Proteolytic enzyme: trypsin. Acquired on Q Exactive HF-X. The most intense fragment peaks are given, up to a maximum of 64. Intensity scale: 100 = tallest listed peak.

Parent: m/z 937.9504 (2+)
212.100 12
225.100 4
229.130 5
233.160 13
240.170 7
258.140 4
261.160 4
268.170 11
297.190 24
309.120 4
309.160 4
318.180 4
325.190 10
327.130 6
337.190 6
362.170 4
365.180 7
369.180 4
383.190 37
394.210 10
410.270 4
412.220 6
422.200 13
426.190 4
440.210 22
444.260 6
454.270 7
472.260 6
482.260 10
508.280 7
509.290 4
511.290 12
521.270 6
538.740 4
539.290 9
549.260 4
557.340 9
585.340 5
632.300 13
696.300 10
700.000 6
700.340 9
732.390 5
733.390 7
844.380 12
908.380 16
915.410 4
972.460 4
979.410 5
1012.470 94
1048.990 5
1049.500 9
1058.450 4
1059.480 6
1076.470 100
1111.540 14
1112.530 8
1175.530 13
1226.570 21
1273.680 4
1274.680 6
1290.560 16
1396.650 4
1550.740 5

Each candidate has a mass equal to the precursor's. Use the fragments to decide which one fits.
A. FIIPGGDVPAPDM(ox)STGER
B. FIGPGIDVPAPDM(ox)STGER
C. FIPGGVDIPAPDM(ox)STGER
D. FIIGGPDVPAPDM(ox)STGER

B. Per candidate, the matched b and y ions number 10 for A, 12 for B, 8 for C and 10 for D.

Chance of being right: 99%
What each peak is: 261.160 b2+; 318.180 b3+; 325.190 int. IGPG; 383.190 int. PGID; 444.260 a5+; 472.260 b5+; 482.260 int. PGIDV; 538.740 y10++; 549.260 y5+; 585.340 b6+; 632.300 y6-CH4SO+; 696.300 y6+; 844.380 y8-CH4SO+; 908.380 y8+; 979.410 y9+; 1012.470 y10-CH4SO+; 1058.450 y10-H2O+; 1076.470 y10+; 1111.540 y11-CH4SO+; 1175.530 y11+; 1226.570 y12-CH4SO+; 1290.560 y12+; 1550.740 y16-CH4SO+